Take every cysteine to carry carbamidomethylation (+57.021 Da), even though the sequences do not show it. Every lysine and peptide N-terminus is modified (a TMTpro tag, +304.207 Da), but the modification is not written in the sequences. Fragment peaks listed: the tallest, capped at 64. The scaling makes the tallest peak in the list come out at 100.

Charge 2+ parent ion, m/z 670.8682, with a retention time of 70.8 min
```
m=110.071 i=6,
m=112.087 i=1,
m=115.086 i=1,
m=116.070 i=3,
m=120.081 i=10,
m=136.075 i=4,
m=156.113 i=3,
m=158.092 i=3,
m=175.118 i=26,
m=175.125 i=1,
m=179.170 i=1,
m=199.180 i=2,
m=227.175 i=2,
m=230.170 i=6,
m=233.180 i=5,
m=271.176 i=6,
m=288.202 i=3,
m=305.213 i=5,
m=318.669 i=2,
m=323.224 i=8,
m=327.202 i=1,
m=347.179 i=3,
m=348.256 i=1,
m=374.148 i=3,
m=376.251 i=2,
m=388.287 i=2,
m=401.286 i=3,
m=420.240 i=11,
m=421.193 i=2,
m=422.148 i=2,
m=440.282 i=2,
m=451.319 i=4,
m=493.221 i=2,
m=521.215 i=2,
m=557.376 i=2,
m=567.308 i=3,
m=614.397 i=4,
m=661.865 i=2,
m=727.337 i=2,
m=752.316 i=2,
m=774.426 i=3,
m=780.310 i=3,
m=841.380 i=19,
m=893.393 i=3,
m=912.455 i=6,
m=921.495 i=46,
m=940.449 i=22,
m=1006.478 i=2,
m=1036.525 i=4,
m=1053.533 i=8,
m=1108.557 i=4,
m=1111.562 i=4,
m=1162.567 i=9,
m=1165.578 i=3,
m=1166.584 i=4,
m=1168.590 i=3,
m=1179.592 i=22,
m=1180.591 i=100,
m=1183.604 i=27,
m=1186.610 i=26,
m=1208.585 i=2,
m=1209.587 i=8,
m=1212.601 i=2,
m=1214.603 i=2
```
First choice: DFCGGVIIR
Certainty: confident, 99%
Mods: only the fixed ones; Elemental formula: C53[13C]7H98N14[15N]2O16S; Monoisotopic mass: 1339.7243 Da; Mass error: -1.8 ppm; Intensity explained: 40%; Bond coverage: 8 of 8; Protein's organism: Homo sapiens; Stretches of unproven order: none
Fragment assignments: 175.118 [y1]; 288.202 [y2]; 401.286 [y3]; 557.376 [y5]; 614.397 [y6]; 774.426 [y7]; 921.495 [y8]; 420.240 [b1]; 567.308 [b2]; 727.337 [b3]; 841.380 [b5]; 940.449 [b6]; 1053.533 [b7]; 158.092 [y1-NH3]; 271.176 [y2-NH3]; 912.455 [a6]; 661.865 [parent-H2O^2]; 327.202 [internal GGVI]; 374.148 [internal CGGV]; 422.148 [internal FCGG]; 112.087 [imm R-NH3]; 120.081 [imm F]; 305.213 [tag ion]

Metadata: Species sampled: Homo sapiens. The protease here was trypsin. Run on Orbitrap Exploris 480, fragmented with HCD.